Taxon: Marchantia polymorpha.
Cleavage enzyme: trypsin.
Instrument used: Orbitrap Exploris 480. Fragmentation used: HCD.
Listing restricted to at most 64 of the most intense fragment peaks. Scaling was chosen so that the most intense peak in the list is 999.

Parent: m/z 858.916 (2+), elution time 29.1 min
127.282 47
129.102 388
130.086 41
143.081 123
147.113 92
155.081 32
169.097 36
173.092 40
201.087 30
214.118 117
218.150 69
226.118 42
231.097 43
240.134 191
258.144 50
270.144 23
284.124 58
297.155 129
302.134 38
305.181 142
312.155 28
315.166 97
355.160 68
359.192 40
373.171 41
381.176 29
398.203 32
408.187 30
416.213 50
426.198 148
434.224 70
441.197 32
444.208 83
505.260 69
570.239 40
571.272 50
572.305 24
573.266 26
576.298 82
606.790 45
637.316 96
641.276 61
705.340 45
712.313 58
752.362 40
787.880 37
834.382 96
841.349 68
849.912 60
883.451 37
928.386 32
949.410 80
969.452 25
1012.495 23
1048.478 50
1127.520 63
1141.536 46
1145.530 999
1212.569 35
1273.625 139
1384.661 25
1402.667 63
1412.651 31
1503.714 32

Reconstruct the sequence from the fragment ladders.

Precursor: m/z 858.916; charge: 2+; neutral mass: 1715.817 Da.

For the y series, read from the C-terminus and start from water plus a proton (19.018):
y1 147.113: +128.095 = K
y2 218.150: +71.037 = A
y3 305.181: +87.031 = S
y4 434.224: +129.043 = E
y5 505.260: +71.036 = A
y6 576.298: +71.038 = A
y7 705.340: +129.042 = E
y8 834.382: +129.042 = E
y9 949.410: +115.028 = D
y10 1048.478: +99.068 = V
y11 1145.530: +97.052 = P
y12 1273.625: +128.095 = K
y13 1402.667: +129.042 = E
y14 1503.714: +101.047 = T
Delta (MH+ - last y): 213.11 = a gap that fits G + R, or N + V (order open)

b ions, from the N-terminus, starting at a proton (1.007):
b2 143.081: +142.074 = a gap consistent with A + A
b3 214.118: +71.037 = A
b4 315.166: +101.048 = T
b5 444.208: +129.042 = E
b6 572.305: +128.097 = K
b? 883.451: +311.146 = unidentified residues
b? 1012.495: +129.044 = E
b? 1141.536: +129.041 = E
b? 1212.569: +71.033 = A
b? 1412.651: +200.082 = a gap that fits A + E (order open)
From the last b ion to the whole peptide (MH+, less water): 286.16 = unidentified residues

Reading, N- to C-terminus: <gap 142.074>ATEKPVDEEAAESAK (unresolved stretches are given as masses).

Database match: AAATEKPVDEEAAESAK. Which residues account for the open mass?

- AA: calculated 142.074, observed 142.074
Peptide mass: 1715.821 Da (calculated).

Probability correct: 99%
Labelled peaks: 1145.530 y(11), 129.102 y(1)-H2O, 240.134 internal-EK-H2O, 426.198 b(5)-H2O, 305.181 y(3), 1273.625 y(12), 297.155 b(4)-H2O, 143.081 b(2), 214.118 b(3), 315.166 b(4), 637.316 y(12) 2+, 834.382 y(8), 147.113 y(1), 444.208 b(5), 576.298 y(6), 949.410 y(9), 434.224 y(4), 505.260 y(5), 218.150 y(2), 1127.520 y(11)-H2O, 1402.667 y(13), 641.276 internal-PVDEEA, 849.912 prec-H2O 2+, 284.124 internal-ATE-H2O, 258.144 internal-EK, 416.213 y(4)-H2O, 1048.478 y(10), 571.272 b(11) 2+, 1141.536 b(11), 606.790 b(12) 2+, 705.340 y(7), 231.097 internal-TE, 130.086 y(1)-NH3, 373.171 internal-AATE, 359.192 internal-TEK, 570.239 internal-PVDEE, 752.362 y(14) 2+, 173.092 internal-AT, 302.134 internal-ATE, 883.451 b(9), 787.880 y(15) 2+, 1212.569 b(12), 155.081 internal-AT-H2O, 441.197 internal-PVDE, 1503.714 y(14), 1412.651 b(14), 201.087 internal-EA, 312.155 internal-PVD, 573.266 y(11) 2+, 1384.661 y(13)-H2O, 572.305 b(6), 1012.495 b(10)